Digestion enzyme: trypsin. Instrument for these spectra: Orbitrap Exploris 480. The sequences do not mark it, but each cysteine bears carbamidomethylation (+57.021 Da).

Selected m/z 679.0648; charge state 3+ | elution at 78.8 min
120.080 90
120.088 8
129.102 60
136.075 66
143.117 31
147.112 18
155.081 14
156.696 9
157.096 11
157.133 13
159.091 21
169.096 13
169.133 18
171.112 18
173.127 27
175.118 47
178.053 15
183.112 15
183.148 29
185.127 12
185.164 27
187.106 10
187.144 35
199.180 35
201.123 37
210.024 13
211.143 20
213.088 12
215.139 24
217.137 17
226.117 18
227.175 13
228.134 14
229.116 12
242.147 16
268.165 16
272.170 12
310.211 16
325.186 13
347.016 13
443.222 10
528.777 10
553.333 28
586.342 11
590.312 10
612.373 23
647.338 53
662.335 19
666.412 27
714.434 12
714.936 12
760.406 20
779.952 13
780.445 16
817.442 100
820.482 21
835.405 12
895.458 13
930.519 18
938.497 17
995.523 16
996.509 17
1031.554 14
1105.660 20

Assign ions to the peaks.
y_8 at 817.442, y_1-H2O at 129.102, y_6 at 647.338, b_5 at 553.333, b_6 at 666.412, b_8 at 820.482, y_7 at 760.406, b_11 at 1105.660, y_9 at 930.519, b_2-H2O at 226.117, y_1 at 147.112, b_5-H2O(2+) at 268.165, PLV internal at 310.211, b_16(2+) at 780.445, GIA internal at 242.147, y_10 at 1031.554, GIG internal at 228.134, b_15-NH3(2+) at 714.936, b_15-H2O(2+) at 714.434, y_5 at 590.312

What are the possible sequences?
DKPLVIPGIATIGIGNTVEK, 99%

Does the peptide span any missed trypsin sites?
No missed cleavages.

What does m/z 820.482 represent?
Ion b_8 is the peak at m/z 820.482: the first 8 residues (DKPLVIPG), charge 1+.

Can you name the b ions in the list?
b5, b6, b8, b11 and b16.